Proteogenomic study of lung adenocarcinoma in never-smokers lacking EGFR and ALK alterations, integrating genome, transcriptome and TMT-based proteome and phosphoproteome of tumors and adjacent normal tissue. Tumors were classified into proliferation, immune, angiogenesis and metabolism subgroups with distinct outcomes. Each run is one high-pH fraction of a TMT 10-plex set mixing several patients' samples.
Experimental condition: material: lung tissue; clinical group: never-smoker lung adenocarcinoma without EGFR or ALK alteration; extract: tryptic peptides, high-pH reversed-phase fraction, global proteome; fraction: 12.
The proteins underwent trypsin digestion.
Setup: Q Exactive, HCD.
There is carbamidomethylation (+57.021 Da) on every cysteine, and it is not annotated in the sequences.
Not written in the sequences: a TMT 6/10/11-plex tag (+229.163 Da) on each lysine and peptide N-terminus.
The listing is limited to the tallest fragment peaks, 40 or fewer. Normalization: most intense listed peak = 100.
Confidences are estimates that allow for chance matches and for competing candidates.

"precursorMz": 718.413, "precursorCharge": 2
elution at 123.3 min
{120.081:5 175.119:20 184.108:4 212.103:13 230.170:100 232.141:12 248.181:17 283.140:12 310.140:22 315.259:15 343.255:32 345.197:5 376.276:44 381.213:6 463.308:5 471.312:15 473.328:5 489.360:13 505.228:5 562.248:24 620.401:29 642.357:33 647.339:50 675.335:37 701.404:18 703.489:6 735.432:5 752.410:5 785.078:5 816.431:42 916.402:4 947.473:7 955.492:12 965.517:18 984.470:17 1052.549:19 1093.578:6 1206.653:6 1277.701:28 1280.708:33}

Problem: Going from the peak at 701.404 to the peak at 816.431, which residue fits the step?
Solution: A gap of 115.027 fits aspartate (D), residue mass 115.027.

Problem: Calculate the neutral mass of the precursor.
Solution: M = (m/z − 1.00728) × 2 = 1434.811 Da.

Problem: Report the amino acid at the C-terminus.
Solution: Lysine (K)

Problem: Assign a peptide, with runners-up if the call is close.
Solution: LQTEDMLK (0.99)

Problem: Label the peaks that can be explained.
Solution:
230.170,tag ion
315.259,a1
343.255,b1
376.276,y1
471.312,b2
489.360,y2
620.401,y3
701.404,b4
735.432,y4
816.431,b5
947.473,b6
965.517,y6
1093.578,y7

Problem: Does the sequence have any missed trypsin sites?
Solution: No missed sites.